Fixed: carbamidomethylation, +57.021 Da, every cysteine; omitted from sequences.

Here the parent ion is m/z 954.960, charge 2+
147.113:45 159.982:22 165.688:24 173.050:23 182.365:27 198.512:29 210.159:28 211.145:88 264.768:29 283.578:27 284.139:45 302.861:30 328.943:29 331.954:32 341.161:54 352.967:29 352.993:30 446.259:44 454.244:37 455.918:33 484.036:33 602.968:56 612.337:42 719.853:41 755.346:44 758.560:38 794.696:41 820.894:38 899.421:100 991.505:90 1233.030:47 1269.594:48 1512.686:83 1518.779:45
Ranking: {"LPWGWDYSGSSNLGELK": "almost certain, 99%"}
PTMs: none
Molecular formula: C88H125N21O27
Matched intensity: 37%
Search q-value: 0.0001
From protein: SWI/SNF-related matrix-associated actin-dependent regulator of chromatin subfamily A-like protein 1 (Smarcal1, Q8BJL0)
Organism: Mus musculus
Measured neutral mass: 1907.905 Da
Peaks accounted for: y1+ at 147.113, b2+ at 211.145, int(PWG) at 341.161, y4+ at 446.259, b4+ at 454.244, b6+ at 755.346, y10+ at 991.505, y12+ at 1269.594, y14+ at 1512.686

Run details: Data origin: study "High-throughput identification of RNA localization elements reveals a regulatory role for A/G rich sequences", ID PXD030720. The sample was obtained from Mus musculus. Protease: trypsin. The experiment used Q Exactive HF as its mass spectrometer. Fragment m/z values are singly charged equivalents where a charge could be assigned, and as recorded otherwise.